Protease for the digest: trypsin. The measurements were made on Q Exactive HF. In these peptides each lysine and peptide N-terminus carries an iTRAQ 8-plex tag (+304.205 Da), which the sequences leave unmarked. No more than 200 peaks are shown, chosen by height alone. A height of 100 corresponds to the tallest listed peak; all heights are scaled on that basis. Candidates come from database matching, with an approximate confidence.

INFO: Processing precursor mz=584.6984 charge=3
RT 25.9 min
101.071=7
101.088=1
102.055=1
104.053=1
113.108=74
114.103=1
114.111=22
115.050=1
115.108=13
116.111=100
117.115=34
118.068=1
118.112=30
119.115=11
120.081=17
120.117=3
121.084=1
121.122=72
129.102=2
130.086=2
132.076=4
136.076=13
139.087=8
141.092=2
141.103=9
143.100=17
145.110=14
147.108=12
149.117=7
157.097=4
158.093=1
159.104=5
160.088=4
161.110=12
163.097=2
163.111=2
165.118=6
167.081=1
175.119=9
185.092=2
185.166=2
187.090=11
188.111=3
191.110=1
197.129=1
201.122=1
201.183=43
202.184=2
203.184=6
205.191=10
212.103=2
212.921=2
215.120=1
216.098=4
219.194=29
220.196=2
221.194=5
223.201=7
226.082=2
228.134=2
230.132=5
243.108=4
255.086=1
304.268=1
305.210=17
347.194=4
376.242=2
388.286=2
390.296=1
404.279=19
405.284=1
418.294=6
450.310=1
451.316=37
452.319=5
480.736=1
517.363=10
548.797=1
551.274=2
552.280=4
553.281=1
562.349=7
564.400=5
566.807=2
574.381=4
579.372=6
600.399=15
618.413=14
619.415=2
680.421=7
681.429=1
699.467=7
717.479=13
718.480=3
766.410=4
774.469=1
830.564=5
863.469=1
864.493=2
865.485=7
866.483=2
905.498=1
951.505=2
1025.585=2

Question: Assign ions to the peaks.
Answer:
116.111,reporter ion
113.108,reporter ion
121.122,reporter ion
451.316,y1
117.115,reporter ion
118.112,reporter ion
114.111,reporter ion
404.279,b1
305.210,intact tag
600.399,b3-H2O
618.413,b3
717.479,b4
115.108,reporter ion
119.115,reporter ion
517.363,b2
699.467,b4-H2O
680.421,y3
101.071,Imm-Q
562.349,y2-NH3
579.372,y2
830.564,b5
452.319,y1 13C
718.480,b4 13C
120.117,reporter ion
619.415,b3 13C
681.429,y3 13C
405.284,b1 13C
905.498,y5-NH3
114.103,reporter ion

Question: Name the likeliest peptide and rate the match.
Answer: VLTVINQTQK
Confidence: confident, 99%
Other possibilities: none close

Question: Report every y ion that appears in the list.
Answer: y1, y2 and y3.

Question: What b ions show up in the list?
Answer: b1, b2, b3, b4 and b5.

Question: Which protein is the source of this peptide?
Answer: Large ribosomal subunit protein uL29 (A0A3Q1FVI9), residues 85 to 94; number of other genes with the same peptide: 3.